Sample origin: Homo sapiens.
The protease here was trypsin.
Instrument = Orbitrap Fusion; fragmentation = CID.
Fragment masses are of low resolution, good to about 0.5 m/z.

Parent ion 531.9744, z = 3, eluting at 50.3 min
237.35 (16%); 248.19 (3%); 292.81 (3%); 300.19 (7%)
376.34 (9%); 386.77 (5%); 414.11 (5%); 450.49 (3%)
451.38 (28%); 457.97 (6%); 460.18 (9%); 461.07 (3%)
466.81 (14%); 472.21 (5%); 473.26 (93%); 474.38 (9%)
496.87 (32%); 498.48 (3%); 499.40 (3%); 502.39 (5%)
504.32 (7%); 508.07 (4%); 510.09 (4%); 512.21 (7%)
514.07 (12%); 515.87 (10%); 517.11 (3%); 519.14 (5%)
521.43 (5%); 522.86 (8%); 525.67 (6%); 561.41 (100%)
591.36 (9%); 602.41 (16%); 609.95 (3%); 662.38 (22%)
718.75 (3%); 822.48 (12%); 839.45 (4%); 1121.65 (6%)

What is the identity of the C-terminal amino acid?
Lysine, symbol K.

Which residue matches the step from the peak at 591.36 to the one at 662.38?
Observed 71.02, residue mass 71.04, matched to alanine (A).

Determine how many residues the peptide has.
A total of 9 residues.

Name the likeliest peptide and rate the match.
{"(tmt)-YVVAC(cam)K(ac)EPK(tmt)": "near certain"}

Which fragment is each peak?
376.34: y1, 473.26: y2, 237.35: y2^2, 602.41: y3, 386.77: y4^2, 466.81: y5^2, 502.39: y6^2, 591.36: b3, 662.38: b4, 822.48: b5, 496.87: b6^2, 1121.65: b7, 561.41: b7^2, 609.95: b8^2, 457.97: y5-H2O^2, 474.38: y2+i

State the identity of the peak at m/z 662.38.
At m/z 662.38 the ion is b4, which denotes the first 4 residues (YVVA), charge 1+.

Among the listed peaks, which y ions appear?
y1, y2, y3, y4, y5 and y6.